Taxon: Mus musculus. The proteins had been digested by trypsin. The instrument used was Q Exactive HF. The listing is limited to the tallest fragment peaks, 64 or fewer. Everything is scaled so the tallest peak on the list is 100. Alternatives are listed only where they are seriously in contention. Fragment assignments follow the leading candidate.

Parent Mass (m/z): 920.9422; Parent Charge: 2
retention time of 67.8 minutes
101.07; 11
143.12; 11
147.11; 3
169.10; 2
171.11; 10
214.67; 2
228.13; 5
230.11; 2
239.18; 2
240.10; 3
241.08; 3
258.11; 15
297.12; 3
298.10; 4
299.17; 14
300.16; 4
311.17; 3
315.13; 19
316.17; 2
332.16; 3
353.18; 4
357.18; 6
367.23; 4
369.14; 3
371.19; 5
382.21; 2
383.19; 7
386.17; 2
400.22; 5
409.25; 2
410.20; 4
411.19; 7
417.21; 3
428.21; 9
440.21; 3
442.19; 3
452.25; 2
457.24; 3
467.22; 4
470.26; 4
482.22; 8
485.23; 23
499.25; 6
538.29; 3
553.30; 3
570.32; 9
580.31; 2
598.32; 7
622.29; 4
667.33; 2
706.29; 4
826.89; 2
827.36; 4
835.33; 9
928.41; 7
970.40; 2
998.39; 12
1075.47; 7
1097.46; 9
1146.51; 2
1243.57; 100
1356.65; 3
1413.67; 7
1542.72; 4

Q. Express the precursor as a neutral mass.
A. Subtract 1.00728 from the m/z and multiply the result by 2: 1839.870 Da.

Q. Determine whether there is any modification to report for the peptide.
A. Yes, modified as follows: carbamidomethylation on C11.

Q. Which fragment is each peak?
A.
y1: 147.11
y3: 409.25
y4: 538.29
y5: 667.33
y6: 827.36
y7: 928.41
y8: 1075.47
y9: 1146.51
y10: 1243.57
y10 2+: 622.29
y11: 1356.65
y12: 1413.67
y13: 1542.72
b2: 171.11
b3: 299.17
b4: 428.21
b5: 485.23
b6: 598.32
y14-H2O 2+: 826.89
b4-H2O: 410.20
b4-NH3: 411.19
b5-H2O: 467.22
b6-H2O: 580.31
a2: 143.12
a4: 400.22
a5: 457.24
a6: 570.32
internal PA: 169.10
internal VQ: 228.13
internal QE-CO: 230.11
internal QE-H2O: 240.10
internal QE: 258.11
internal QEG-H2O: 297.12
internal EGI: 300.16
internal QEG: 315.13
internal PAF: 316.17
internal VQE: 357.18
internal PAFT: 417.21
internal PAFTC[Carbamidomethyl]E: 706.29
imm. Q: 101.07

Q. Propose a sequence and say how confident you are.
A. AVQEGIPAFTC[Carbamidomethyl]EEYVK [0.99]

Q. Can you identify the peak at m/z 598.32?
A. m/z 598.32 is due to b6, that is, the first 6 residues (AVQEGI), charge 1+.

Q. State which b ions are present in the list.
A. b2, b3, b4, b5 and b6.

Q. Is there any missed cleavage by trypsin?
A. Missed sites: 0.

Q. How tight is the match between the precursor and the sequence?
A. That is an error of -0.8 ppm, since the calculated m/z is 920.9429.